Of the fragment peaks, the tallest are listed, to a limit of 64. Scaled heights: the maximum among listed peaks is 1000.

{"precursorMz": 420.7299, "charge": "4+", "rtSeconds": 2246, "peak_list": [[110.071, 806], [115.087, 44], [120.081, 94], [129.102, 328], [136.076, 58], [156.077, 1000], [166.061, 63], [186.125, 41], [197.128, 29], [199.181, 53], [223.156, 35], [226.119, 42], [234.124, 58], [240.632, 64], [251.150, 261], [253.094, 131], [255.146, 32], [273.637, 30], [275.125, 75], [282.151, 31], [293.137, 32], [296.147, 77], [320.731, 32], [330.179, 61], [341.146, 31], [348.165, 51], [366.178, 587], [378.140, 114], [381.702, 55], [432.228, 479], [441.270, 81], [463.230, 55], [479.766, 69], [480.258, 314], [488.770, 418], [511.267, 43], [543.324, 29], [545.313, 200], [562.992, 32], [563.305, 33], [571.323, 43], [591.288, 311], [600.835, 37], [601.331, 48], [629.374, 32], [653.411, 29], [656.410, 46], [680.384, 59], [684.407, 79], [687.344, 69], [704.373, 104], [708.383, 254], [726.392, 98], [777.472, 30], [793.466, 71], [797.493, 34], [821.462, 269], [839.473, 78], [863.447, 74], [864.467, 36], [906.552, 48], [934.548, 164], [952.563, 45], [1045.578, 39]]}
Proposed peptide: IHDPQLLTERALHH
P(correct): 99%
Modifications: none | Calculated mass: 1678.8903 Da | Precursor mass error: +0.1 ppm | Share of listed intensity explained: 65% | Bond coverage: 10 of 13 | Organism: Homo sapiens | Residues whose order the peaks leave open: I1-H2, E9-A11
Identified fragments: Imm-H at 110.071 | y3^3 at 136.076 | y1 at 156.077 | a2 at 223.156 | int. PQ at 226.119 | b2 at 251.150 | int. HD at 253.094 | y2-18 at 275.125 | y2 at 293.137 | b5^2 at 296.147 | int. DPQ at 341.146 | b3-18 at 348.165 | b3 at 366.178 | y6^2 at 381.702 | y7^2 at 432.228 | b4 at 463.230 | y8-18^2 at 479.766 | y8-17^2 at 480.258 | y8^2 at 488.770 | y9^2 at 545.313 | b5 at 591.288 | b6-17 at 687.344 | b6 at 704.373 | y7 at 863.447

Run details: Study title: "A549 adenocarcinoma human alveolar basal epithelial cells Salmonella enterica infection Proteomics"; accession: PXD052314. Species in the dataset: Escherichia coli and Homo sapiens. The study asks whether proteasome-derived peptides act as antimicrobial defense peptides and how proteasome composition changes during bacterial infection. A549 lung epithelial cells were infected with Salmonella enterica for 1 or 4 hours in triplicate and analysed by whole-cell shotgun proteomics, peptidomics of proteasome-derived peptides (MAPP) and proteasome pull-down proteomics. Recorded for this sample: strain: A549; material: cells. The peptides were analyzed without enzymatic digestion. Run on Orbitrap Exploris 480, fragmented with HCD.